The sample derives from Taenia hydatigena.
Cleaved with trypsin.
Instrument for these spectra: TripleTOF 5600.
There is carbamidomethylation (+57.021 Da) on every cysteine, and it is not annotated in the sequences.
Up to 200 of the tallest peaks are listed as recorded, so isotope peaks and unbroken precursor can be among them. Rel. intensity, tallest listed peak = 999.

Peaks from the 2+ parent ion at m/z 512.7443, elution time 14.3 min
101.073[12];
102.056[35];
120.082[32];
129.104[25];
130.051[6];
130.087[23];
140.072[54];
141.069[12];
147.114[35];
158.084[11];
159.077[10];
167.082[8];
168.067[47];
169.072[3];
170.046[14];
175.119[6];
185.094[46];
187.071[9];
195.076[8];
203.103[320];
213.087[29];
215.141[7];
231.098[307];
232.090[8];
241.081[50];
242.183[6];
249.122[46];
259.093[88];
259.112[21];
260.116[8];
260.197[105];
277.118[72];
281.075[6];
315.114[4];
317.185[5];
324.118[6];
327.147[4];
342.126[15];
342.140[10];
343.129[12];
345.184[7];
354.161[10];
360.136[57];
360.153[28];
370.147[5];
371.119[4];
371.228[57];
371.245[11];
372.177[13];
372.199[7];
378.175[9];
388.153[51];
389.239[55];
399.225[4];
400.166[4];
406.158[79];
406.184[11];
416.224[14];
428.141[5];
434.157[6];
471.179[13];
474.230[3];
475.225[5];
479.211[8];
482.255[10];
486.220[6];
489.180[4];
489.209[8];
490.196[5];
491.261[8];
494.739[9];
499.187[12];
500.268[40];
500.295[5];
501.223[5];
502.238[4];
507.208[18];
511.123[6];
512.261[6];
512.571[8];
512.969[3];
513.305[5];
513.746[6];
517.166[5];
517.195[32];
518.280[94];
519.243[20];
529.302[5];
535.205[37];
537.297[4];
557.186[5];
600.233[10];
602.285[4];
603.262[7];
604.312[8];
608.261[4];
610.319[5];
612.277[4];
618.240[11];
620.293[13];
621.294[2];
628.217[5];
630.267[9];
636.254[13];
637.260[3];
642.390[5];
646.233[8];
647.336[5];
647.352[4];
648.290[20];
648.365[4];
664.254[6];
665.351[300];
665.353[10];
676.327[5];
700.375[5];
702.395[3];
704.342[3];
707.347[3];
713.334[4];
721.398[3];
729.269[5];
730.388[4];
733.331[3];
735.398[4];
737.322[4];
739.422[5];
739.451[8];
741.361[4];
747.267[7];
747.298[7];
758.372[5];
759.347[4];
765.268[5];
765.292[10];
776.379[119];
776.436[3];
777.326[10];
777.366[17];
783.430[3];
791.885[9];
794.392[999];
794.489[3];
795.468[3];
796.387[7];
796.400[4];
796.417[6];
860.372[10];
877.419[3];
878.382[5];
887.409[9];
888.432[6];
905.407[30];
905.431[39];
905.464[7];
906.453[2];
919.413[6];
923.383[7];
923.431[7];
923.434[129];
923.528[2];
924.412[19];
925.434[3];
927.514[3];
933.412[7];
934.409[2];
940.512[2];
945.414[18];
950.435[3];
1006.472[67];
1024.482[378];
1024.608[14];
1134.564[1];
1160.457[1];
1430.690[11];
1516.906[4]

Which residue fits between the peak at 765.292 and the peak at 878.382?
The interval measures 113.090 and matches leucine or isoleucine (L/I), residue mass 113.084.

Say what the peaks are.
ion	m/z
y1	147.114
y2	260.197
y3	389.239
y4	518.280
y5	665.351
y6	794.392
y7	923.434
b2	231.098
b3	360.136
b4	507.208
b5	636.254
b6	765.292
b7	878.382
y1-H2O	129.104
y1-NH3	130.087
y3-H2O	371.228
y4-H2O	500.268
y5-H2O	647.336
y6-H2O	776.379
y6-NH3	777.366
y7-H2O	905.431
b2-H2O	213.087
b3-H2O	342.126
b5-H2O	618.240
b7-H2O	860.372
a2	203.103
a4	479.211
prec	1024.482
internal EE-H2O	241.081
internal EF-CO	249.122
internal EE	259.093
internal EF	277.118
internal EEL	372.177
internal EEF-H2O	388.153
internal EEF	406.158
internal FEEL	519.243
internal EEFE	535.205
imm. E	102.056
imm. F	120.082
b5 isotope	637.260

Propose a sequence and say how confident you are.
TEEFEELK, near certain

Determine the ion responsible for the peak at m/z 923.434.
What appears at m/z 923.434 is y7, namely the last 7 residues (EEFEELK), charge 1+.

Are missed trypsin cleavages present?
There are none.

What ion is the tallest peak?
Assignment for m/z 794.392: y6, i.e. the last 6 residues (EFEELK), charge 1+.